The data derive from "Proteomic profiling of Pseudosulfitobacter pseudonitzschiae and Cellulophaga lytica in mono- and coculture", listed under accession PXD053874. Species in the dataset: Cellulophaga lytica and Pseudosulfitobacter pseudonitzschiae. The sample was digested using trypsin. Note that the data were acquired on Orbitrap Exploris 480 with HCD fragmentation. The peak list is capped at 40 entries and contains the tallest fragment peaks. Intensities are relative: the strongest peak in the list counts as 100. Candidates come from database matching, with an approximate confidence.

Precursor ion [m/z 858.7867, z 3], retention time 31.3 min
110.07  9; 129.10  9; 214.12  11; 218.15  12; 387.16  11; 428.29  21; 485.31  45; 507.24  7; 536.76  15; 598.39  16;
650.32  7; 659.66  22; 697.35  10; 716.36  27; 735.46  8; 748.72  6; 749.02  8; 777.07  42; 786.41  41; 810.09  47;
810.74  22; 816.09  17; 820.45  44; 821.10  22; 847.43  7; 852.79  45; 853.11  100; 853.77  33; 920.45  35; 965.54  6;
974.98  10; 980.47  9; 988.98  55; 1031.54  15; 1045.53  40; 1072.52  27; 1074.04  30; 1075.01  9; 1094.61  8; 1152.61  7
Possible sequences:
* DRDNLRNEINQQITEHIGPIAK	very likely, 90%
PTMs: none
Molecular formula: C108H180N36O37
Precursor mass error: +2.8 ppm
Explained intensity: 56%
Bonds covered: 9 of 21
Protein: Acetate--CoA ligase (Celly_1908, F0RCN4)
Position in protein: 560-581
Protein's organism: Cellulophaga lytica
Neutral mass: 2573.338 Da
Order taken from the database: R2-D3, N4-E8, I9-I13, T14-E15, P19-I20, A21-K22
Fragment assignments: 218.15: y2+ | 428.29: y4+ | 485.31: y5+ | 598.39: y6+ | 735.46: y7+ | 965.54: y9+ | 1094.61: y19++ | 820.45: y21+++ | 387.16: b3+ | 507.24: b8++ | 920.45: b15++ | 988.98: b16++ | 1045.53: b17++ | 1074.04: b18++ | 129.10: y1-H2O+ | 980.47: b16-NH3++ | 852.79: precursor-H2O+++ | 853.11: precursor-NH3+++ | 110.07: imm. H